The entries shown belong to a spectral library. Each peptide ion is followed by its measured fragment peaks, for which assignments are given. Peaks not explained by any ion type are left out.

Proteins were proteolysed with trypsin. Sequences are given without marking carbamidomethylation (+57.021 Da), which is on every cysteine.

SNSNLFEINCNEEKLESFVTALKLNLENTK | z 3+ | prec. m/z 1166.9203
244.092 14 NE internal
271.102 15 b3-H2O
275.082 15 NC internal
277.118 16 FE internal
289.115 15 b3
315.168 14 SNL internal
357.179 14 EIN internal
362.205 34 y3
385.145 34 b4-H2O
386.130 30 b4-NH3
403.158 18 b4
473.232 19 y4-H2O
491.243 20 y4
498.229 18 b5-H2O
499.212 29 b5-NH3
516.240 45 b5
701.340 22 y6-NH3
718.375 65 y6
792.364 16 b7
831.462 91 y7
888.395 25 b8-NH3
959.554 100 y8
1072.634 23 y9
1143.676 46 y10
1244.727 79 y11
1343.782 68 y12
1577.868 14 y14
1820.001 15 y16
Match confidence: 0.99